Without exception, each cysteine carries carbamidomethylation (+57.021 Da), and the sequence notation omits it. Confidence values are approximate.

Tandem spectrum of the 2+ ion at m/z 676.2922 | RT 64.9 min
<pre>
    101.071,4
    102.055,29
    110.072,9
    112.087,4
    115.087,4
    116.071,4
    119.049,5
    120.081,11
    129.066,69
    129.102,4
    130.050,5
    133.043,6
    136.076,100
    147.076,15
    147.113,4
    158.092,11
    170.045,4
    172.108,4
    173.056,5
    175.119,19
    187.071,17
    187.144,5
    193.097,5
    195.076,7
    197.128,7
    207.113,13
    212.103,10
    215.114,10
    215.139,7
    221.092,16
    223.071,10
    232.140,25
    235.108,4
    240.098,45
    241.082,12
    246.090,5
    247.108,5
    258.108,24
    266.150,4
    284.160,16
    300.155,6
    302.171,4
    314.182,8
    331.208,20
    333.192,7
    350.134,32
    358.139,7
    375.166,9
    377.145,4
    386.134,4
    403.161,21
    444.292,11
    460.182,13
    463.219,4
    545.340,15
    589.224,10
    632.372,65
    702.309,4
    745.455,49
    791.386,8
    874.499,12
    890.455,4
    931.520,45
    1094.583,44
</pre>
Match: DGECVNMNVWK
Match probability: 0.90
Could also be: none
Mods: only the fixed ones | Matched intensity: 7% | Taxon: Brugia malayi | Precursor neutral mass: 1350.570 Da | Order taken from the database: D1-G2, E3-C4, N6-V9
Annotated peaks: immonium E 102.055 | y1-18 129.102 | immonium C(cam) 133.043 | y1 147.113 | b2 173.056 | y2 333.192 | y6 791.386 | y7 890.455
Probably co-isolated: EQYGEISTIVGR (2+), giving y1 175.119 | y2 232.140 | b2 258.108 | y3 331.208 | y4 444.292 | y5 545.340 | y6 632.372 | y7 745.455 | y8 874.499 | y9 931.520 | y10 1094.583

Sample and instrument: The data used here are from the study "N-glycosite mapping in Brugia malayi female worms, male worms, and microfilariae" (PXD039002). The analysed material came from Brugia malayi. Sample conditions: material: microfilariae; time: microfilariae; treatment: PNGase F deglycosylation in 18O water; extract: total tryptic peptides (no enrichment). The protease used was trypsin. Spectra from Q Exactive, fragmentation method HCD.